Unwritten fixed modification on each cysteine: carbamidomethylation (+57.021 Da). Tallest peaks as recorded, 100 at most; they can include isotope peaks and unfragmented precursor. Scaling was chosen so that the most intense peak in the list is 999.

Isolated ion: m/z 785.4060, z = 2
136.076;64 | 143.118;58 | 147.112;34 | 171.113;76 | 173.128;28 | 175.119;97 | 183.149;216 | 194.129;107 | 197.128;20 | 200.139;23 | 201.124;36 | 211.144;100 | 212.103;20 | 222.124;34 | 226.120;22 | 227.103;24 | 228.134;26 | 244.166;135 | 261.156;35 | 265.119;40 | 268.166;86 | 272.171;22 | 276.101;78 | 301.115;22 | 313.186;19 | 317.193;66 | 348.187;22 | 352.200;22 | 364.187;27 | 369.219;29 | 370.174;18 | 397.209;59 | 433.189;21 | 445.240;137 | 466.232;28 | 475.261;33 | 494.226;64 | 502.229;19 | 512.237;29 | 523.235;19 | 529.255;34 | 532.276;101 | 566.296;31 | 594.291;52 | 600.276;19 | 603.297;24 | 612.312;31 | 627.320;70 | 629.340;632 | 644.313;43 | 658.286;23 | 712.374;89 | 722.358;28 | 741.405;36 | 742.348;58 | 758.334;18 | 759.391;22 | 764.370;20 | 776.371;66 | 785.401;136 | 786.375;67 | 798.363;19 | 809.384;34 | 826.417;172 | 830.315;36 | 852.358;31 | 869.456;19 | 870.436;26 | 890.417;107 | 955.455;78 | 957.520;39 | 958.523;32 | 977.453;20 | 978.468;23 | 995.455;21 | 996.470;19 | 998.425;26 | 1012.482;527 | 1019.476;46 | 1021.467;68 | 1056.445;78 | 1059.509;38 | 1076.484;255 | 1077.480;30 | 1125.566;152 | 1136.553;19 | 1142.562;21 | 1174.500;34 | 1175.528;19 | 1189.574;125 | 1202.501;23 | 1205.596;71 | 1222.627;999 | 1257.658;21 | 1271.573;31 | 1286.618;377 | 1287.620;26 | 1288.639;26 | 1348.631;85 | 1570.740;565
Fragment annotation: [(143.12, "a2"), (171.11, "b2"), (175.12, "y1"), (212.10, "internal PGG"), (268.17, "internal PLG"), (301.12, "internal GEN"), (317.19, "y3"), (397.21, "internal PLGE"), (475.26, "y5"), (532.28, "y6"), (612.31, "y7-NH3"), (629.34, "y7"), (658.29, "internal PLGENM[Oxidation]"), (712.37, "y8-CH4SO"), (776.37, "y8"), (785.40, "precursor++"), (826.42, "y9-CH4SO"), (890.42, "y9"), (955.46, "y10-CH4SO"), (1012.48, "y11-CH4SO"), (1076.48, "y11"), (1077.48, "y11 13C"), (1125.57, "y12-CH4SO"), (1189.57, "y12"), (1286.62, "y13"), (1287.62, "y13 13C")]
Call: GLIPLGENM[Oxidation]PGGTAAR 99%
PTMs: oxidation on M9; Theoretical neutral mass: 1568.7981 Da; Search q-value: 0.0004; Measured neutral mass: 1568.797 Da

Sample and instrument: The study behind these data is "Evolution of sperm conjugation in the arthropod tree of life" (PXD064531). Experimental condition: organism: Cuerna striata; material: spermatostyles (pooled from several males); extract: SDS-PAGE gel slice, in-gel tryptic digest; fraction: gel slice 3. Cleaved with trypsin. Tandem mass spectra were obtained on Orbitrap Fusion Lumos.